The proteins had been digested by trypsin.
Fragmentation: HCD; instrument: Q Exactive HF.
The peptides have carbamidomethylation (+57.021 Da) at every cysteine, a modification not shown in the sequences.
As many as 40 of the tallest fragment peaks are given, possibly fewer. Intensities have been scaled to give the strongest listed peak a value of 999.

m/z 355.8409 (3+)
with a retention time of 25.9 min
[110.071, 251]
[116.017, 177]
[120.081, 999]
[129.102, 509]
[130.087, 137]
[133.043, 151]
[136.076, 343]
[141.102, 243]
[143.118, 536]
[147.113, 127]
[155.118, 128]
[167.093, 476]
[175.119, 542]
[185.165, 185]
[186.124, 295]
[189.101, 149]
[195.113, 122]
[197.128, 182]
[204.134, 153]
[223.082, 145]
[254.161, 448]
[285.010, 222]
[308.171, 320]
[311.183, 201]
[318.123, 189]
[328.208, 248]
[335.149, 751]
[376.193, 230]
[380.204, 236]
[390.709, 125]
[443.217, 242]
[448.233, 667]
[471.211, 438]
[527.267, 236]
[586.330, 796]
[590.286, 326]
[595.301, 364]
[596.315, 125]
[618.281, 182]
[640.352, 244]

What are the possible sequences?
{"RPGCFLCR": 0.99}

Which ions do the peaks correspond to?
F immonium at 120.081, y2 at 335.149, y3 at 448.233, y1 at 175.119, b2 at 254.161, b4 at 471.211, y4 at 595.301, a5 at 590.286, a4 at 443.217, b3 at 311.183, y2-NH3 at 318.123, b5 at 618.281, C(cam) immonium at 133.043

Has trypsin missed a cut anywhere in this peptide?
No site was missed.

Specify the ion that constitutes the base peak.
The peak at m/z 120.081 is assigned to F immonium, which represents the immonium ion of phenylalanine.

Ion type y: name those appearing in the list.
y1, y2, y3 and y4.

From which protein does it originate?
Peroxiredoxin-like 2A (PRXL2A, A0A3Q2HK42), residues 78 to 85.